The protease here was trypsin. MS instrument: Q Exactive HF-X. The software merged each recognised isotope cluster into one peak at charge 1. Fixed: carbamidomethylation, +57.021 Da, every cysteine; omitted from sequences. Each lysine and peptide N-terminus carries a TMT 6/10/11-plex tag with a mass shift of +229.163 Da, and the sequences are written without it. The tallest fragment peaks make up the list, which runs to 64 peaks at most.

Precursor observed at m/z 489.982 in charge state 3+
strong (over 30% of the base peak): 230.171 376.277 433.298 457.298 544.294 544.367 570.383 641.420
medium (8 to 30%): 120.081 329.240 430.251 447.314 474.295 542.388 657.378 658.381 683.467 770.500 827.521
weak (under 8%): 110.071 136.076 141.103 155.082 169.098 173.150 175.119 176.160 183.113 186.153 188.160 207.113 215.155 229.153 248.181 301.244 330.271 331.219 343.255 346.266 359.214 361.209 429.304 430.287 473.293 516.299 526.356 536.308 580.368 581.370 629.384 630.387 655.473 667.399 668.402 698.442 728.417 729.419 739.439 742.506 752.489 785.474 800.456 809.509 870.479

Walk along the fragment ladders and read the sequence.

Neutral mass 1466.924 Da (precursor m/z 489.982, 3+).

Starting from water plus a proton (19.018), the y series reads from the C-terminus:
y1 376.277: +357.259 = K(+229.16)
y2 447.314: +71.037 = A
y3 544.367: +97.053 = P
y4 641.420: +97.053 = P
y5 698.442: +57.022 = G
y6 785.474: +87.032 = S
From the final y ion to the full peptide (MH+): 682.46 = an unresolved gap

Starting from a proton (1.007), the b series reads from the N-terminus:
b1 329.240: +328.233 = V with the terminal +229.16
b2 457.298: +128.058 = Q
b3 570.383: +113.085 = L/I
b4 683.467: +113.084 = L/I
b5 770.500: +87.033 = S
b6 827.521: +57.021 = G

Calculated mass 1466.923 Da; matched peptide VQLISGPPAK. Telling L from I takes more than these masses.

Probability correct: 99%
Interpreted peaks:
544.367: y3
457.298: b2
570.383: b3
376.277: y1
230.171: whole tag
641.420: y4
329.240: b1
447.314: y2
542.388: a3
683.467: b4
770.500: b5
827.521: b6
301.244: a1
809.509: b6-18
785.474: y6
155.082: internal GP
429.304: a2
698.442: y5
752.489: b5-18
141.103: internal PA-28
430.287: y2-17
655.473: a4
169.098: internal PA
742.506: a5
526.356: y3-18